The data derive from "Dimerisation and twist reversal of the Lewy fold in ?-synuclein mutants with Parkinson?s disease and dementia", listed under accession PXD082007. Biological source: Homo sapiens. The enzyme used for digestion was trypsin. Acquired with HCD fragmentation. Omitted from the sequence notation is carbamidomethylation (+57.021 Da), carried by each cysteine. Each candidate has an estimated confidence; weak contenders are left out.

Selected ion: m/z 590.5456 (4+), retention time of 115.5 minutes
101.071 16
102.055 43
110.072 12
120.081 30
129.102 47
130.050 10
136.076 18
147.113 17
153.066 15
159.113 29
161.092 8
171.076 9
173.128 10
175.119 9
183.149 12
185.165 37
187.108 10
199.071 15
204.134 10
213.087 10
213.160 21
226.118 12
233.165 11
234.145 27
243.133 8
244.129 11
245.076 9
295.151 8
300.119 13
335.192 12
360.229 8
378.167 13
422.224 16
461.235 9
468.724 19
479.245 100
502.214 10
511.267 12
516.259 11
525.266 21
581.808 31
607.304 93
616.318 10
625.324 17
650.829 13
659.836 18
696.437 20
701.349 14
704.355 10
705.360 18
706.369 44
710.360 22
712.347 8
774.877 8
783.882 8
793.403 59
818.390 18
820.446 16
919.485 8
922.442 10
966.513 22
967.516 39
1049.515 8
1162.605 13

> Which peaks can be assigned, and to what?
- y1, 147.11
- y2, 234.15
- y3, 335.19
- y4, 422.22
- y5, 479.25
- y6, 607.30
- y7, 706.37
- y8, 793.40
- y9, 922.44
- b2, 244.13
- b4, 502.21
- b6, 712.35
- b8(2+), 468.72
- b9, 1049.52
- b9(2+), 525.27
- b10, 1162.61
- b10(2+), 581.81
- b11(2+), 625.32
- b14(2+), 783.88
- y1-H2O, 129.10
- y5-H2O, 461.24
- y6-H2O(2+), 295.15
- b2-H2O, 226.12
- b9-H2O(2+), 516.26
- b11-H2O(2+), 616.32
- b12-H2O(2+), 659.84
- b13-H2O(2+), 710.36
- b14-H2O(2+), 774.88
- b15-H2O(2+), 818.39
- SV-CO internal, 159.11
- SV internal, 187.11
- Q immonium, 101.07
- E immonium, 102.06
- H immonium, 110.07

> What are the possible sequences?
DKEEPLHSIISSTESVQGSTSK
Match confidence: 0.99

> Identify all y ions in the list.
y1, y2, y3, y4, y5, y6, y7, y8 and y9.

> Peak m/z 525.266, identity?
m/z 525.266: b9(2+), the first 9 residues (DKEEPLHSI), charge 2+.

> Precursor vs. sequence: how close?
The calculated m/z is 590.5460, so the error is -0.7 ppm.